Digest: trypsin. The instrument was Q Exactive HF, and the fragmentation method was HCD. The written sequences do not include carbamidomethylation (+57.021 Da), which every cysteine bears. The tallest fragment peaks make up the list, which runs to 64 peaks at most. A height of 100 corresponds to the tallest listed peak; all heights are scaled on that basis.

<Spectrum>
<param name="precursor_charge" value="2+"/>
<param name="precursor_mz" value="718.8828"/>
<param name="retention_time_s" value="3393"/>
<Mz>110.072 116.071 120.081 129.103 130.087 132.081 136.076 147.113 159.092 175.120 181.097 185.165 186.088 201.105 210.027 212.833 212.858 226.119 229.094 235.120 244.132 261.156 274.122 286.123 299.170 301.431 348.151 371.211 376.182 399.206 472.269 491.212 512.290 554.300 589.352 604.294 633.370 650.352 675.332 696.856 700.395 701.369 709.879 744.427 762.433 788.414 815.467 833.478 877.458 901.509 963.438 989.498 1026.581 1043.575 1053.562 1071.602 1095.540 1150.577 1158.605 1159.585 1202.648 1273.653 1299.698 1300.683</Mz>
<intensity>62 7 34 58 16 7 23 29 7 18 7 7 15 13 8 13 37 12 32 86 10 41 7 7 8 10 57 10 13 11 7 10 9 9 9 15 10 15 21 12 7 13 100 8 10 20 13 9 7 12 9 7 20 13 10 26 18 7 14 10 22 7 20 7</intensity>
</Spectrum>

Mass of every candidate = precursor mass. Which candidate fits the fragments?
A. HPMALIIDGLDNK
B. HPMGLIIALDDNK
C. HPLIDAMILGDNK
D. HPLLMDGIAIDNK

B: HPMGLIIALDDNK. Compare the matched b and y ions: 8 for A, 15 for B, 7 for C and 8 for D.

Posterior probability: 99%
Fragment matches: 147.113: y1, 261.156: y2, 376.182: y3, 491.212: y4, 604.294: y5, 675.332: y6, 788.414: y7, 901.509: y8, 1071.602: y10, 1202.648: y11, 1299.698: y12, 650.352: y12++, 235.120: b2, 762.433: b7, 833.478: b8, 129.103: y1-H2O, 130.087: y1-NH3, 244.132: y2-NH3, 348.151: b3-H2O, 744.427: b7-H2O, 815.467: b8-H2O, 1043.575: b10-H2O, 1158.605: b11-H2O, 709.879: parent-H2O++, 286.123: int(PMG), 399.206: int(PMGL), 512.290: int(PMGLI), 110.072: imm(H)